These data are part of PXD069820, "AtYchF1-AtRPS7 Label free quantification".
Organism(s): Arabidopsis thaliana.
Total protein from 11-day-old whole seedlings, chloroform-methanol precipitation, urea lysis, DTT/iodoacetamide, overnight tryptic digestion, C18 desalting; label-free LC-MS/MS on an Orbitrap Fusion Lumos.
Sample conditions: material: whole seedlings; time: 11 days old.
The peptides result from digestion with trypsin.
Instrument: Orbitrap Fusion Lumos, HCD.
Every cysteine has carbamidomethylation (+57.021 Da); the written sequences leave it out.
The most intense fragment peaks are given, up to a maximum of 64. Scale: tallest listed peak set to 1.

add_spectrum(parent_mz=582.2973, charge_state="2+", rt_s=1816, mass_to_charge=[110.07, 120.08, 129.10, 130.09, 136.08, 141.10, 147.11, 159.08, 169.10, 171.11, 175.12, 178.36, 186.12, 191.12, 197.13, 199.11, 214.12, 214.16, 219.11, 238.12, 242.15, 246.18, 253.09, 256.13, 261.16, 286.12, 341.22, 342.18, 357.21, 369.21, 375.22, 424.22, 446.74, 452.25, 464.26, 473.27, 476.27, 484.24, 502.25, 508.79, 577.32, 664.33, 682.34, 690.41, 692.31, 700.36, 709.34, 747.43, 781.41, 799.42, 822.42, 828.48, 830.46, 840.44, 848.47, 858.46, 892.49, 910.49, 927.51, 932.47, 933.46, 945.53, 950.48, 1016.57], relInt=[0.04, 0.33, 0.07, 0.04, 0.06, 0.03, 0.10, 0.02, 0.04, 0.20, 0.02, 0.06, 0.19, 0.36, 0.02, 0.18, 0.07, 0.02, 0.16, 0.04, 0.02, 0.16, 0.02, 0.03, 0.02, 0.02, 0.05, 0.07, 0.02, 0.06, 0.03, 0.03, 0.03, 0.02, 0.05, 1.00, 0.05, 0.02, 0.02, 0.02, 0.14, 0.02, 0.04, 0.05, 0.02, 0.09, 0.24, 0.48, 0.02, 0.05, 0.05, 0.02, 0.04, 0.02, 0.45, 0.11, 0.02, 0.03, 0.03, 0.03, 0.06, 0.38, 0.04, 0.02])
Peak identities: 147.11 y1, 261.16 y2, 424.22 y3, 709.34 y6, 822.42 y7, 950.48 y8, 214.12 b2, 342.18 b3, 129.10 y1-H2O, 130.09 y1-NH3, 692.31 y6-NH3, 933.46 y8-NH3, 186.12 a2, 136.08 immonium Y
Shortlist:
- NVQLPGMYNK [highly likely, 85%]
Molecular formula: C51H82N14O15S
Mass error: -0.4 ppm
Backbone bonds with an ion: 6 of 9
Residues whose order the peaks leave open: N1-V2, P5-M7